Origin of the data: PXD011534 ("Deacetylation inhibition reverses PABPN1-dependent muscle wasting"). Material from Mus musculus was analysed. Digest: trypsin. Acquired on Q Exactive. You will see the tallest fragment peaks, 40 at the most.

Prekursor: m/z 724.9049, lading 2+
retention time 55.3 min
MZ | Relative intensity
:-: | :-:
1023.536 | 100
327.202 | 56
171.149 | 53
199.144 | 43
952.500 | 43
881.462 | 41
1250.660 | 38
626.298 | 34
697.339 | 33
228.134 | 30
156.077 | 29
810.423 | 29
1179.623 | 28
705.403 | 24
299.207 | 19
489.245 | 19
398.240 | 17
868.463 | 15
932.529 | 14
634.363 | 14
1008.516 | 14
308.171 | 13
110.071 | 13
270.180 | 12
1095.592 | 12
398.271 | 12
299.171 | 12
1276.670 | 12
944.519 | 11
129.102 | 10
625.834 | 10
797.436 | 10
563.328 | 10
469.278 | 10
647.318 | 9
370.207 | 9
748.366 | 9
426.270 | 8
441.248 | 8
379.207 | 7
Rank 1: VVAGVAAALAHK(ac)YH
Probability correct: 99%
Other possibilities: -
Modified residues: acetylation on K12
Elemental formula: C67H105N19O17
Bond coverage: 11 of 13
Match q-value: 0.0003
Peak identities:
mz,ion
110.07,H immonium
156.08,y1
171.15,a2
199.14,b2
228.13,VAG internal
270.18,b3
299.17,AGVA internal
299.21,a4
308.17,HK(ac) internal
327.20,b4
379.21,AHK(ac) internal
426.27,b5
489.25,y3
625.83,y12++
626.30,y4
697.34,y5
810.42,y6
881.46,y7
952.50,y8
1023.54,y9
1179.62,y11
1250.66,y12